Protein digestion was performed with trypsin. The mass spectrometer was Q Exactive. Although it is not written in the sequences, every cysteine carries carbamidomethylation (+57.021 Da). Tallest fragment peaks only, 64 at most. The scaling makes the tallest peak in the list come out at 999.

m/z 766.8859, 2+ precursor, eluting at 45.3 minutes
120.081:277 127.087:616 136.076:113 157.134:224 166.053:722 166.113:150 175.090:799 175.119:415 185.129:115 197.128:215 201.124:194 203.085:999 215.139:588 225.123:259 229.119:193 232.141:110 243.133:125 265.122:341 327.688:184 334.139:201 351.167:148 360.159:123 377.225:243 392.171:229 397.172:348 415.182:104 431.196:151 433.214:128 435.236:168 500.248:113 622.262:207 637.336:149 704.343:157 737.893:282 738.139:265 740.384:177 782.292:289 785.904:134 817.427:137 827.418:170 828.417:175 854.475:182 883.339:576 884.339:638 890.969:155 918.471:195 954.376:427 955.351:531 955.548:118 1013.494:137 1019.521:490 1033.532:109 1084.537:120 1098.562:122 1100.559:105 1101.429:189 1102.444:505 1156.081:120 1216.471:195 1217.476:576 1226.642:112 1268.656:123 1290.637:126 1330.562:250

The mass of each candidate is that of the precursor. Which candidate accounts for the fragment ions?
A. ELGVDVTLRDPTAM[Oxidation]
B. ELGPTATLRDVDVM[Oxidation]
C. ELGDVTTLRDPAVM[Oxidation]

C - ELGDVTTLRDPAVM[Oxidation].

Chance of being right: 99%
Ion assignments: y_1 166.053, y_2-CH4SO 201.124, a_2 215.139, b_2-H2O 225.123, b_2 243.133, y_2 265.122, b_4-H2O 397.172, b_4 415.182, y_4 433.214, y_6 704.343, y_7 817.427, y_8-CH4SO 854.475, y_8 918.471, y_9 1019.521, b_10 1100.559, y_12-CH4SO 1226.642, b_12 1268.656, y_12 1290.637